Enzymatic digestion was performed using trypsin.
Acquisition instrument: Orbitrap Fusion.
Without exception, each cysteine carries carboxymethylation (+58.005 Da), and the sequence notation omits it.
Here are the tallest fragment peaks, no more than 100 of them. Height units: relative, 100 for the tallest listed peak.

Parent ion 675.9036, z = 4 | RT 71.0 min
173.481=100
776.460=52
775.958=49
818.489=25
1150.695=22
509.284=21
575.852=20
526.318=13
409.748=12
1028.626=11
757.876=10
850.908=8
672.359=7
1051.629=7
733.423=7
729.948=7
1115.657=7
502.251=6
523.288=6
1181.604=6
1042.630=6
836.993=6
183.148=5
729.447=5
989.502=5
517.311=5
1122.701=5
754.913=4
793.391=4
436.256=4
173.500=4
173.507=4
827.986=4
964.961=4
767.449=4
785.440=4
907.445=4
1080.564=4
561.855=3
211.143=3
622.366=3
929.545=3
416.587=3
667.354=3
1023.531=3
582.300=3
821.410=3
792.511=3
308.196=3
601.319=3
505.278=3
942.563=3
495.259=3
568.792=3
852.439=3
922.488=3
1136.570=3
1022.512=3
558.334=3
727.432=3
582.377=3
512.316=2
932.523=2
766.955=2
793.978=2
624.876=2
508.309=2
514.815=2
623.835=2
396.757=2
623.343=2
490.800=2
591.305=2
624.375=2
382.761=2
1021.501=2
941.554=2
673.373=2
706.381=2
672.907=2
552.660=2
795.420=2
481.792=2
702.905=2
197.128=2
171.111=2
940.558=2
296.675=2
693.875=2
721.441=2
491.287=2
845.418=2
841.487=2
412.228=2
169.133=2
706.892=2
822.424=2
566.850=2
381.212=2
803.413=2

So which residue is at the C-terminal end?
Lysine, K.

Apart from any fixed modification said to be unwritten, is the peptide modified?
No.

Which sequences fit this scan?
#1 SKRPIPISTAVPPIQSPLPVIPHQK | 0.99

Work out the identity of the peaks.
int. PIP = 308.20, b7++ = 396.76, y7++ = 409.75, y3 = 412.23, b12+++ = 416.59, int. PPIQ = 436.26, b9-H2O++ = 481.79, b9++ = 490.80, y4 = 509.28, y9++ = 514.82, b10-H2O++ = 517.31, int. PPIQS = 523.29, b10++ = 526.32, y10++ = 558.33, b11-H2O++ = 566.85, b11++ = 575.85, b5 = 582.38, y5 = 622.37, b12++ = 624.38, b12++ iso1 = 624.88, b13++ = 672.91, y6 = 721.44, y13++ = 727.43, b14++ = 729.45, b14++ iso1 = 729.95, y14-H2O++ = 766.96, y14-NH3++ = 767.45, y14++ = 775.96, y14++ iso1 = 776.46, b7 = 792.51, y7 = 818.49, b16-H2O++ = 827.99, b16++ = 836.99, y9 = 1028.63, b10 = 1051.63, y10 = 1115.66, a11 = 1122.70, b11 = 1150.70